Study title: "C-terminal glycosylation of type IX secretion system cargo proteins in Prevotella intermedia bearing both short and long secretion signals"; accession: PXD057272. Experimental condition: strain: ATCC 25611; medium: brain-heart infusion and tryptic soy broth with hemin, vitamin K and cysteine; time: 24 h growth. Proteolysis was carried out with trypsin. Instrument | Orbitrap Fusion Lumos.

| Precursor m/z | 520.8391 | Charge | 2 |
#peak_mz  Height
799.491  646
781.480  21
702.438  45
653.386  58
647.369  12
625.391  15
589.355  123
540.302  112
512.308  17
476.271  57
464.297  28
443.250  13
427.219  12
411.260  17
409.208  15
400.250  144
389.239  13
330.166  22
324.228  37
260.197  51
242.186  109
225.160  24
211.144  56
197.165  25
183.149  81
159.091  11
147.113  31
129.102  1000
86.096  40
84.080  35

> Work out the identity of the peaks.
y1 +K (147.113), y2 +I (260.197), y3 +E (389.239), y4 +S (476.271), y5 +L (589.355), y6 +I (702.438), y7 +P (799.491), y7^2+ (400.250), y8^2+ +K (464.297), b2 +LK (242.186), b7 (781.480), y1-H2O (129.102), b2-NH3 (225.160), internal-PI-CO (183.149), internal-PI (211.144), internal-PIL (324.228), internal-LSE (330.166), internal-PILS (411.260), internal-ILSE (443.250), internal-PILSE (540.302), internal-PILSEI (653.386), imm(K-NH3) (84.080), imm(L/I) (86.096)

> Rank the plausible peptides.
LKPILSEIK
Reliability: firm, 99%